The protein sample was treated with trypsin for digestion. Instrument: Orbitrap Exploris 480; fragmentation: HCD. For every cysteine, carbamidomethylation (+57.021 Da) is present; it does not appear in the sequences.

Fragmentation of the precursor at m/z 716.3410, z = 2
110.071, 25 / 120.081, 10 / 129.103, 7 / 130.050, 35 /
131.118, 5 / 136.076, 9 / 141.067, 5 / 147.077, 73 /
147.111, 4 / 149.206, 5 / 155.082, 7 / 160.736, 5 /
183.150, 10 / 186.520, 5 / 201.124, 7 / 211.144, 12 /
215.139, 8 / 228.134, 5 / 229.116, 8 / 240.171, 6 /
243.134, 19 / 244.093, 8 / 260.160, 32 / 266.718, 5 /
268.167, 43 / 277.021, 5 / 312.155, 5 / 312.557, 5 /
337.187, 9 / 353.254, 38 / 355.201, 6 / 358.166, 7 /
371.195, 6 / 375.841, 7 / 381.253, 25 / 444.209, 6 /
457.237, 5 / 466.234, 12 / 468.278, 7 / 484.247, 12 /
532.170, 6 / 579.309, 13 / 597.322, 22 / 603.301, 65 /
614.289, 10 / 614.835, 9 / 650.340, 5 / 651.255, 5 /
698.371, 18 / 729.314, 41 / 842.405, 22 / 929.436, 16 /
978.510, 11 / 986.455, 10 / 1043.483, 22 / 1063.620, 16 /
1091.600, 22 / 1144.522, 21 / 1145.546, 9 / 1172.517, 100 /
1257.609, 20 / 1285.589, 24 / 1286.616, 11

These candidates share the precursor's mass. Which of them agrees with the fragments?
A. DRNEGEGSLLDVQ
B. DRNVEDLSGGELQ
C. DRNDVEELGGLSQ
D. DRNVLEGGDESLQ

B, DRNVEDLSGGELQ.

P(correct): 0.99
Explained peaks:
- 130.050: y1-NH3
- 147.077: y1
- 201.124: int LS
- 243.134: y2-NH3
- 244.093: int GGE
- 260.160: y2
- 371.195: y3-H2O
- 614.289: b5
- 729.314: b6
- 842.405: b7
- 929.436: b8
- 986.455: b9
- 1043.483: b10
- 1144.522: a11
- 1172.517: b11
- 1257.609: a12
- 1285.589: b12